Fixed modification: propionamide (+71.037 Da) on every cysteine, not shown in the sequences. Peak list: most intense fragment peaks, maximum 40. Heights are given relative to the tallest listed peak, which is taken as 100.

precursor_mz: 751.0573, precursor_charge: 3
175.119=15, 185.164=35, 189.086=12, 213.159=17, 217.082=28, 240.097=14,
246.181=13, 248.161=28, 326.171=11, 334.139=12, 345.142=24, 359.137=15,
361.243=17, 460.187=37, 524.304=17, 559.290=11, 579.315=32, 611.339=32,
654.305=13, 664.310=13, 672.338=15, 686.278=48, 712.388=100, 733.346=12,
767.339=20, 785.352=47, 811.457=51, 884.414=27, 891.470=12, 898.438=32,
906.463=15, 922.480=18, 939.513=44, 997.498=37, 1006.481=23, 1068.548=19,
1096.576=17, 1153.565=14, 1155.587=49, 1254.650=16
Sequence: LVPNM(+15.99)TPEVVSEQVTSYLTK (prob. 99%)
PTMs: oxidation on M5 | Molecular formula: C99H163N23O34S | Mass error: +2.1 ppm | Share of listed intensity explained: 71% | Bonds covered: 13 of 19 | From protein: Cytosolic non-specific dipeptidase (CNDP2, Q3ZC84) | Taxon: Bos taurus | Neutral mass: 2250.150 Da
Peak assignments: 185.164 = a2, 189.086 = internal-TS, 213.159 = b2, 217.082 = internal-SE, 248.161 = y2, 326.171 = internal-PEV, 345.142 = internal-SEQ, 359.137 = internal-PNM(+15.99), 361.243 = y3, 460.187 = internal-PNM(+15.99)T, 524.304 = y4, 611.339 = y5, 672.338 = b6, 686.278 = internal-PNM(+15.99)TPE, 712.388 = y6, 811.457 = y7, 898.438 = b8, 922.480 = y8-NH3, 939.513 = y8, 997.498 = b9, 1068.548 = y9, 1096.576 = b10, 1155.587 = y10, 1254.650 = y11

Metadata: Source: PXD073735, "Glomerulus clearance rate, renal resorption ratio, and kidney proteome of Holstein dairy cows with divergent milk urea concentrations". Origin (species): Bos taurus. Proteolysis: trypsin. Mass spectrometer: Q Exactive HF.